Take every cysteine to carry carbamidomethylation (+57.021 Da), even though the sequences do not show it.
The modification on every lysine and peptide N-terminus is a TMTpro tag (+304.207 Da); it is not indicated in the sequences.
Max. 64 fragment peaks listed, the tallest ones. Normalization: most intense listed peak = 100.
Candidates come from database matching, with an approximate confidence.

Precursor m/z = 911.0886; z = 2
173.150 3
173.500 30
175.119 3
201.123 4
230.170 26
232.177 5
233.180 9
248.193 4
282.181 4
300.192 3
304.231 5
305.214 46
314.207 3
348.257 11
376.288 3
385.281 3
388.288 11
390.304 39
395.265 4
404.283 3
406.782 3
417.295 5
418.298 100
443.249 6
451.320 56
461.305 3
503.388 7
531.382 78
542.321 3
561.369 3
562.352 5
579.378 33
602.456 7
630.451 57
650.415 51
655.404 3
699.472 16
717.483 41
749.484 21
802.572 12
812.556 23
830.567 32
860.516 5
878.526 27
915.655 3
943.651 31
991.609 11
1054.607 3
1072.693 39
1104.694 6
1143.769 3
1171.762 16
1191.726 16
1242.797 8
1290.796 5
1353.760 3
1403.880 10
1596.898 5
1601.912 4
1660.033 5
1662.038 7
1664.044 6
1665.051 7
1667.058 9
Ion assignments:
451.32  y1
579.38  y2
650.42  y3
749.48  y4
878.53  y5
991.61  y6
1104.69  y7
1191.73  y8
1290.80  y9
1403.88  y10
418.30  b1
531.38  b2
630.45  b3
717.48  b4
830.57  b5
943.65  b6
1072.69  b7
1171.76  b8
1242.80  b9
561.37  y2-H2O
562.35  y2-NH3
860.52  y5-H2O
699.47  b4-H2O
812.56  b5-H2O
390.30  a1
503.39  a2
602.46  a3
802.57  a5
915.66  a6
1143.77  a8
201.12  internal-SL
282.18  internal-LVS-H2O
300.19  internal-LVS
314.21  internal-SLI
443.25  internal-SLIE
305.21  intact tag
Best match: ILVSLIEVAQK
How sure: 0.99
Alternatives: none
Mods: only the fixed ones; Molecular formula: C72[13C]14H151N15[15N]4O22; Precursor mass error: -0.3 ppm; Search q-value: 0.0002; Species: Rattus norvegicus; Measured neutral mass: 1820.163 Da; Residues the ladder does not order: none

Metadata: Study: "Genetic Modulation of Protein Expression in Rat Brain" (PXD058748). The sample comes from Rattus norvegicus. Conditions of this sample: material: whole brain. The protease here was trypsin. Acquisition: HCD on Orbitrap Fusion.